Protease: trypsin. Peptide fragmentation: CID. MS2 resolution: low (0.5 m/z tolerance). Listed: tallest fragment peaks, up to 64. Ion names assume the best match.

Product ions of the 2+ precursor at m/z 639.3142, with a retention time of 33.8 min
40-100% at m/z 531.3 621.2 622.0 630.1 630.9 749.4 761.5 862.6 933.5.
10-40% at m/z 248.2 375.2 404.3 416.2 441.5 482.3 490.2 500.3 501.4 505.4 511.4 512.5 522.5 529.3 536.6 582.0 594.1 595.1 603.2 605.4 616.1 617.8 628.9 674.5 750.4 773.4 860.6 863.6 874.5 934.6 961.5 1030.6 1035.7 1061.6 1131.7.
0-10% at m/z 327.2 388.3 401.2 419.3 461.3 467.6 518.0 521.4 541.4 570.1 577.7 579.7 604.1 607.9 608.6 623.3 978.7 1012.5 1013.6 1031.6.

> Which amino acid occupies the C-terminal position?
Lysine, K.

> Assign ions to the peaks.
y(2) +TK 248.2
y(4) +GV 404.3
y(5) +T 505.4
y(7) +DE 749.4
y(7)^2+ 375.2
y(8) +L 862.6
y(9) +A 933.5
y(10) +Q 1061.6
y(10)^2+ 531.3
y(11)^2+ +T 582.0
b(4) 416.2
b(5) +L 529.3
b(7) +DE 773.4
b(8) +T 874.5
b(10) +GV 1030.6
b(11) +T 1131.7
b(3)-H2O 327.2
b(10)-H2O 1012.5
a(4) 388.3
prec-H2O^2+ 630.1
y(7) 13C 750.4
y(8) 13C 863.6
y(9) 13C 934.6
b(10) 13C 1031.6

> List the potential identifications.
DTQALDETGVTK
Assignment confidence: 99%
Next best: none in contention